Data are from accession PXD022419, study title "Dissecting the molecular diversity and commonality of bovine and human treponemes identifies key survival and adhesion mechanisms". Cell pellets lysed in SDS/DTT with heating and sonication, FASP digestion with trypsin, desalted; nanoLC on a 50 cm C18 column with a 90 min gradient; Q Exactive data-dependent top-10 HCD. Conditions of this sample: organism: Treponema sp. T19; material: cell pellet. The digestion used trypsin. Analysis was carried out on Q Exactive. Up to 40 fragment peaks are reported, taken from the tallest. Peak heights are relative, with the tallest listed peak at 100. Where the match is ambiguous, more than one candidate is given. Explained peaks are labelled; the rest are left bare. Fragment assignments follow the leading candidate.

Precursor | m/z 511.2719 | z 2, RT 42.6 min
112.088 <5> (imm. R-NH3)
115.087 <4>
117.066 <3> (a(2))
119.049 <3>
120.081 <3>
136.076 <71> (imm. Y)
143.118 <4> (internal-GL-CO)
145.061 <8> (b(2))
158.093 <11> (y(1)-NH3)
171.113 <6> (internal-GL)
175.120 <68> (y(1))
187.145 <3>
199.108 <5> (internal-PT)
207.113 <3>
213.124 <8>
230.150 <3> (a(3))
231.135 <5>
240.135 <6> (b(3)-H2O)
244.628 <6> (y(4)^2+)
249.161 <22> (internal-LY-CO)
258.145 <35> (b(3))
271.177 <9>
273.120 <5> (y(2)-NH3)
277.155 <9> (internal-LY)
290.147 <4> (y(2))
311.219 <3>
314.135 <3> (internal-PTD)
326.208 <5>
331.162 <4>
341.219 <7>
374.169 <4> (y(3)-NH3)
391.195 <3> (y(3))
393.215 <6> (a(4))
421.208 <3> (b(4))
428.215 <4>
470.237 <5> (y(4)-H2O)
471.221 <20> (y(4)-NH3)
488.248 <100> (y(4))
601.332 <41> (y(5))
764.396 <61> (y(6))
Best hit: SGLYLPTDR (99%)
Mods: none
Formula: C45H72N12O15
Precursor mass error: +5.1 ppm
Cleavages seen: 7 of 8
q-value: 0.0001
Observed mass: 1020.529 Da
Order not fixed by the main ion series: S1-G2